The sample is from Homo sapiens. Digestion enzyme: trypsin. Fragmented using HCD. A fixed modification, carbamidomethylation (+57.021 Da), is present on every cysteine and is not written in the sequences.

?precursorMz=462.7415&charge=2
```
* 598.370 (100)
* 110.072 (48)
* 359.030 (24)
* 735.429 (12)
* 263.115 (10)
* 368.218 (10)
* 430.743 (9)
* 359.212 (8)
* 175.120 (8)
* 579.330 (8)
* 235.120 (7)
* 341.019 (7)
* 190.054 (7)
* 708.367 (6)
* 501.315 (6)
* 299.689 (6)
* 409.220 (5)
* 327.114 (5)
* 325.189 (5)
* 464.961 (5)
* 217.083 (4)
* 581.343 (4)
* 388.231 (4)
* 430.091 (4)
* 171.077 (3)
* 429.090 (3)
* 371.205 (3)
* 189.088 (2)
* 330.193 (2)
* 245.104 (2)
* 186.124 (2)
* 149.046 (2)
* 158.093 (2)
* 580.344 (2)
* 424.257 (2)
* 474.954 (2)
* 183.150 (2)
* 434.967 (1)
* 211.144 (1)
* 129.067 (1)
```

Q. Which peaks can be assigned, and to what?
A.
y1	175.120
y3	388.231
y4	501.315
y5	598.370
y5^2+	299.689
y6	735.429
y6^2+	368.218
b1	190.054
b2	327.114
y1-NH3	158.093
y3-NH3	371.205
y5-NH3	581.343
b2-CH4SO	263.115
p-CH4SO^2+	430.743
int(PI-CO)	183.150
int(PI)	211.144
int(HP)	235.120
int(PIN)	325.189
int(PINV)	424.257
imm H	110.072

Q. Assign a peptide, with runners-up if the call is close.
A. [Acetyl]-M[Oxidation]HPINVR
Match confidence: 99%